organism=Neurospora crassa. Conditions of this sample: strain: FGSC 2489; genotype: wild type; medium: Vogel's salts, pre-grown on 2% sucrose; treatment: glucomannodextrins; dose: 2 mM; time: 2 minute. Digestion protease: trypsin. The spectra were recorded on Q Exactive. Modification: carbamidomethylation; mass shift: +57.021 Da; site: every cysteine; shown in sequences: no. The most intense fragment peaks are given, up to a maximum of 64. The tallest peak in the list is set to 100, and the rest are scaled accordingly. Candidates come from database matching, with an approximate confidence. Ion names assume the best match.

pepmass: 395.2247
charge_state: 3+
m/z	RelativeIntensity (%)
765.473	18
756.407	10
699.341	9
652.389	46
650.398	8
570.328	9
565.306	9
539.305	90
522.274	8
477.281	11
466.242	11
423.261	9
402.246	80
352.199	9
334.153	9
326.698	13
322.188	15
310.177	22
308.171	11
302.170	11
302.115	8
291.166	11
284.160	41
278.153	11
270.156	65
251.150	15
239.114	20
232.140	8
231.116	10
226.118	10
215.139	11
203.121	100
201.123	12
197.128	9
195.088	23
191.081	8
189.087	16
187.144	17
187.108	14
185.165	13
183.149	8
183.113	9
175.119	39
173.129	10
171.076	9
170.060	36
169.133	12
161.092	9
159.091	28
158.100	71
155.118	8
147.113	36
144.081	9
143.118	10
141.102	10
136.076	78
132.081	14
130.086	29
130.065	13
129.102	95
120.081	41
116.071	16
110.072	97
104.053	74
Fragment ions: 104.053: immonium M, 110.072: immonium H, 161.092: internal ST-CO, 171.076: internal ST-H2O, 175.119: y1+, 187.108: internal VS, 187.144: internal TL-CO, 189.087: internal ST, 195.088: internal HG, 197.128: internal TL-H2O, 203.121: a2+, 215.139: internal TL, 231.116: b2+, 232.140: y2+, 251.150: internal LH, 270.156: y5++, 284.160: internal STL-H2O, 302.170: internal STL, 308.171: internal LHG, 326.698: y6++, 402.246: y4+, 477.281: y9++, 522.274: y5-NH3+, 539.305: y5+, 652.389: y6+, 765.473: y7+
ID: MVSTLLHGLGR
Match probability: 99%
Close rivals: none
Modifications: none; Calculated mass: 1182.6543 Da; Error: -1.7 ppm; Matched intensity: 53%; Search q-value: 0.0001; Protein: acetyl-CoA C-acyltransferase (NCU05558, Q7S705); Protein positions: 385-395; Protein's organism: Neurospora crassa; Precursor neutral mass: 1182.652 Da